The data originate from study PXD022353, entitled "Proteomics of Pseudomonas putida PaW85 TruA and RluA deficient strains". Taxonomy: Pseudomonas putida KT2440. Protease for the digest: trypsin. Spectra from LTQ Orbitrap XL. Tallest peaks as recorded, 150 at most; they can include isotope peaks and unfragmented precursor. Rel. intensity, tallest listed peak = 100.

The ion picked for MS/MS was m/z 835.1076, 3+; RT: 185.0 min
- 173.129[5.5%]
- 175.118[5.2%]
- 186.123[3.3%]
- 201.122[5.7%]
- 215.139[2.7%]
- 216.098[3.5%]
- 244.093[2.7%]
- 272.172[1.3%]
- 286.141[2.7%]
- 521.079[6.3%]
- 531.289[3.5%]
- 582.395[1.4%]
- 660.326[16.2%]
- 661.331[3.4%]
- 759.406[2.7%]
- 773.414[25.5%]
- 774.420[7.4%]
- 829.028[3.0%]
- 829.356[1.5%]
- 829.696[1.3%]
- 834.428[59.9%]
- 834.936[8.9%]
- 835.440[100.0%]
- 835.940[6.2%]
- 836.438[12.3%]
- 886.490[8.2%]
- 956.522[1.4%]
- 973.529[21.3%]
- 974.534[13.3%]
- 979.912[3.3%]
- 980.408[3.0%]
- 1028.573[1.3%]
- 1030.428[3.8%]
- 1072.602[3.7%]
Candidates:
1) GKIIGIDLGTTN(deam)SC(cam)VSILENGNVK - 75%
2) GKIIGIDLGTTNSC(cam)VSILENGNVK at M+1 - 15%
The 1 Da shift has two readings: isotope or deamidation.
Source protein: Chaperone protein DnaK (dnaK, Q88DU2); Location: 2-25; Organism: Pseudomonas putida; Observed mass: 2502.301 Da
Interpreted peaks, taking the likeliest candidate: 173.129 = internal SI-CO; 186.123 = b2; 201.122 = internal SI; 216.098 = internal EN-CO; 244.093 = internal EN; 286.141 = internal GID; 531.289 = y5; 582.395 = b6; 660.326 = y6; 661.331 = y6 isotope; 773.414 = y7; 774.420 = y7 isotope; 886.490 = y8; 973.529 = y9; 974.534 = y9 isotope; 1072.602 = y10